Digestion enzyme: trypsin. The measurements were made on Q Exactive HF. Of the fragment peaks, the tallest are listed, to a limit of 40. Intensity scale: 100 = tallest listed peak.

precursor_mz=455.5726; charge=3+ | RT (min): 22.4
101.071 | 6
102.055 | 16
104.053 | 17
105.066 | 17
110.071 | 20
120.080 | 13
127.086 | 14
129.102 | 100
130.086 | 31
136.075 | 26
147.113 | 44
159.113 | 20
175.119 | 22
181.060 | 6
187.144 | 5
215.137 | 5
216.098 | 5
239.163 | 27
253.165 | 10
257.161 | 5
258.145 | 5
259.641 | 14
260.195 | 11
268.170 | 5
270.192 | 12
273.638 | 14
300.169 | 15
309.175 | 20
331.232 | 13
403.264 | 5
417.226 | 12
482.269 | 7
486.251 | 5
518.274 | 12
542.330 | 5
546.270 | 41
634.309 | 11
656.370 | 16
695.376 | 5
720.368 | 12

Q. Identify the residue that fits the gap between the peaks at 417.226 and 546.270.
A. A difference of 129.044 is observed; it matches glutamate (E), residue mass 129.043.

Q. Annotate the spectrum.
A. 147.113: y1 +K, 260.195: y2 +L, 331.232: y3 +A, 720.368: y6 +NM(ox)Q, 270.192: b2 +LR, 417.226: b3 +M(ox), 546.270: b4 +E, 273.638: b4++, 129.102: y1-H2O, 130.086: y1-NH3, 542.330: y5-CH4SO, 656.370: y6-CH4SO, 253.165: b2-NH3, 127.086: b2-NH3++, 482.269: b4-CH4SO, 695.376: b6-CH4SO, 518.274: a4, 101.071: imm Q, 102.055: imm E, 104.053: imm M

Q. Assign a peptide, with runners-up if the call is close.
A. LRM(ox)EVNM(ox)QALK
P(correct): 99%

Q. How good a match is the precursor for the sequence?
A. m/z calculated: 455.5723. Resulting error: +0.6 ppm.